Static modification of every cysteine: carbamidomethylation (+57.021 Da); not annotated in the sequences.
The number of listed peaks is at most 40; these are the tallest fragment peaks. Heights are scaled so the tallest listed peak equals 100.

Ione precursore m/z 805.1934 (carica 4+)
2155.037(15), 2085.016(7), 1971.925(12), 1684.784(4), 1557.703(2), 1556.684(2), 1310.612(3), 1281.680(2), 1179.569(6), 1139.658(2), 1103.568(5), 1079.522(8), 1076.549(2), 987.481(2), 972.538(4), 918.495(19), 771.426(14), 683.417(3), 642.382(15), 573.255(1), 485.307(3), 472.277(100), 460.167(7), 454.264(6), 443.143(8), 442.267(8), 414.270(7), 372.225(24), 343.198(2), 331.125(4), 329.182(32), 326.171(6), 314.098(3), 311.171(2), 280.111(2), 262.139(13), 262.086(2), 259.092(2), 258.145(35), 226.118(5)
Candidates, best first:
1. SNEEIVVVGDGRPMGIVTPKDALELILPQK (about even)
Precursor neutral mass: 3216.744 Da
Peak identities: [(372.23, "y3"), (485.31, "y4"), (1139.66, "y10"), (331.13, "b3"), (460.17, "b4"), (573.26, "b5"), (258.15, "y2-NH3"), (314.10, "b3-NH3"), (443.14, "b4-NH3")]

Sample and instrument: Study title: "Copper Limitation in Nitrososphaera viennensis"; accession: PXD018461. The specimen is from Nitrososphaera viennensis EN76. Recorded for this sample: strain: EN76; material: cells; treatment: copper limitation (TETA chelator); time: 13 days; extract: TRIzol protein extract. Proteins were cut into peptides with trypsin. Acquisition instrument: Q Exactive Plus. Fragment peaks have been charge-reduced to 1+ wherever their charge could be determined.